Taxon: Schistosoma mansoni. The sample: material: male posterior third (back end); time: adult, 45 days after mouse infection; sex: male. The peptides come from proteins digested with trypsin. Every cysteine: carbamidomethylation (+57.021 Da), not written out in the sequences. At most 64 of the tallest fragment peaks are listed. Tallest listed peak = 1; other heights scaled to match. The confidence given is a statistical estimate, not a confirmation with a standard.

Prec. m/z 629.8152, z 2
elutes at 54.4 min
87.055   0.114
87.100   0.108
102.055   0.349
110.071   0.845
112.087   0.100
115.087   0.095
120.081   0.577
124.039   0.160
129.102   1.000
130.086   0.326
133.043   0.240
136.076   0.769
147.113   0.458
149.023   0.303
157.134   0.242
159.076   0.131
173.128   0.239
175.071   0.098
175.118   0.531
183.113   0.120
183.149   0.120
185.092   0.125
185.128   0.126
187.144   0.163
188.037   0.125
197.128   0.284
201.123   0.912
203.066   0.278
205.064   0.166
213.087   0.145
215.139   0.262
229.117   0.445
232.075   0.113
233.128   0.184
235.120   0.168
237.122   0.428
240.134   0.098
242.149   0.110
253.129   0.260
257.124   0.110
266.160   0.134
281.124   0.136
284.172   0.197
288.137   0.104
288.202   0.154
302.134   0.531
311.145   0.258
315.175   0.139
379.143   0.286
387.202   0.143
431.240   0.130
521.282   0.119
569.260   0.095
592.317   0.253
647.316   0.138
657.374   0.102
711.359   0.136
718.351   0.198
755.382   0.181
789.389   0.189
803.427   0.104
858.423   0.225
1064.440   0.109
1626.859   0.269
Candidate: SDVVFACVKPH
P(correct): 0.60
Runners-up: another sequence or form (prob. 0.40)
Neutral mass: 1257.616 Da
Peak assignments: 110.07 (immonium H), 120.08 (immonium F), 133.04 (immonium C(cam)), 175.07 (a2), 203.07 (b2), 235.12 (y2-H2O), 253.13 (y2), 302.13 (b3), 711.36 (y6), 858.42 (y7)